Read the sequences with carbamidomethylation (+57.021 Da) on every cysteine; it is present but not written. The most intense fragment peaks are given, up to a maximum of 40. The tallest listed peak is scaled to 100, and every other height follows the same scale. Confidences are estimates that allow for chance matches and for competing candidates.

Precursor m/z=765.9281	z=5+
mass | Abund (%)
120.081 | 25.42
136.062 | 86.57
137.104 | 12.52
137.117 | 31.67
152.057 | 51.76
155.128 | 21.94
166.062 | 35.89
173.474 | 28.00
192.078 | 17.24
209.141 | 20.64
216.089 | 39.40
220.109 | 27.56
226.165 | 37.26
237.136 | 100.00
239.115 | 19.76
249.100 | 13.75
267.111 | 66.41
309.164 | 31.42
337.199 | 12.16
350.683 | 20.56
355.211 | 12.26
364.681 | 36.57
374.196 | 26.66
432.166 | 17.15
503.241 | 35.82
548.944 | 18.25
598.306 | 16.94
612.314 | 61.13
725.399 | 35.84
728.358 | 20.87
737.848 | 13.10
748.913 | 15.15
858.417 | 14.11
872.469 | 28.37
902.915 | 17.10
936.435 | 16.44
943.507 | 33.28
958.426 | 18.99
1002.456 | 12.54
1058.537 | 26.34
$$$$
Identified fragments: -
Call: no peptide assigned
Precursor neutral mass: 3824.604 Da

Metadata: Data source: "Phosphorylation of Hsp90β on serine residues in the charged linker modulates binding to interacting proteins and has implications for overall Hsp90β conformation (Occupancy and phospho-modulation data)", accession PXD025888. The analysed material came from Homo sapiens. Tandem mass spectra were obtained on Orbitrap Fusion.